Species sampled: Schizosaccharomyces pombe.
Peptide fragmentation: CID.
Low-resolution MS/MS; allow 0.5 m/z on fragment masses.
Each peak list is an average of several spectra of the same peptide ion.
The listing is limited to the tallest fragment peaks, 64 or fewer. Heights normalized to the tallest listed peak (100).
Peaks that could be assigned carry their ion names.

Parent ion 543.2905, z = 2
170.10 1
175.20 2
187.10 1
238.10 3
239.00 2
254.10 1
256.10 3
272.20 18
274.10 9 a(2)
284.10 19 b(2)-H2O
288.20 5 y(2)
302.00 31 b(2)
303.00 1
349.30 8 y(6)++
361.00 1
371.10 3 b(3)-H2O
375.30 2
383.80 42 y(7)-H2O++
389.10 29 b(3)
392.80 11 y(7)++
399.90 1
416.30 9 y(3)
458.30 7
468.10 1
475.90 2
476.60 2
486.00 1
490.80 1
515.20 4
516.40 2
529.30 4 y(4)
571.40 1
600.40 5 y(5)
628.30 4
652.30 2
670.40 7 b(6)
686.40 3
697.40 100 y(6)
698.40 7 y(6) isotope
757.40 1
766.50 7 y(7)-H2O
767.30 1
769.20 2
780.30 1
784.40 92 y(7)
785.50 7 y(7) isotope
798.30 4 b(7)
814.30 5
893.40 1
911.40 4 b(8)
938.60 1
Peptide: DWSPALQIR
ID confidence: confident
Bond coverage: 7 of 8 | Protein: Ubiquitin-conjugating enzyme E2 13 (ubc13, O13685) | Protein positions: 93-101 | Protein's organism: Schizosaccharomyces pombe | Stretches of unproven order: D1-W2